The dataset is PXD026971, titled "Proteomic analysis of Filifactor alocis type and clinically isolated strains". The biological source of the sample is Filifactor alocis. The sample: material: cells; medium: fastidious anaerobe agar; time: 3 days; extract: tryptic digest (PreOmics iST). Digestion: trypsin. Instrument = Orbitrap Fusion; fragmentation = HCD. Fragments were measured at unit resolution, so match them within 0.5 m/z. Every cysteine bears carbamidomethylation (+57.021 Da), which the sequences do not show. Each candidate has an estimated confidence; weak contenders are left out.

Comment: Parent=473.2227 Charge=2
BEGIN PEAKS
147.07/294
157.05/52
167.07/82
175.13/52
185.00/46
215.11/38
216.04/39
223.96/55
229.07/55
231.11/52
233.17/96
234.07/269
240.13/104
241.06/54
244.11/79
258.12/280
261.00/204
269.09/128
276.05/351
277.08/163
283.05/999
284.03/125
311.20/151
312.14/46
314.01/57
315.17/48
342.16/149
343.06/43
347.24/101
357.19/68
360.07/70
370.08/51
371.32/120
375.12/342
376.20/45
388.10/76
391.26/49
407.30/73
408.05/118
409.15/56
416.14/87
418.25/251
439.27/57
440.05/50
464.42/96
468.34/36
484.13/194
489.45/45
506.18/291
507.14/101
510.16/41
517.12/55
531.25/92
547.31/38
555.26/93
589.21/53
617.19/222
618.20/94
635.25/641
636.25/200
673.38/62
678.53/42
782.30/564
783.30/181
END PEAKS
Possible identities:
* YFEMVEK (very high)
Formula: C44H64N8O13S | Precursor error: -0.5 ppm | Matched intensity: 54% | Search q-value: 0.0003 | From protein: Poly(3-hydroxyalkanoate) polymerase subunit PhaE (phaE, D6GU10) | Location: 287-293 | Organism: Filifactor alocis | Observed mass: 944.431 Da
Ions assigned:
mz,ion
147.07,y1
258.12,y2-18
276.05,y2
283.05,a2
311.20,b2
357.19,y3-18
375.12,y3
376.20,y3 iso1
464.42,precursor-18^2
506.18,y4
507.14,y4 iso1
617.19,y5-18
635.25,y5
636.25,y5 iso1
782.30,y6
783.30,y6 iso1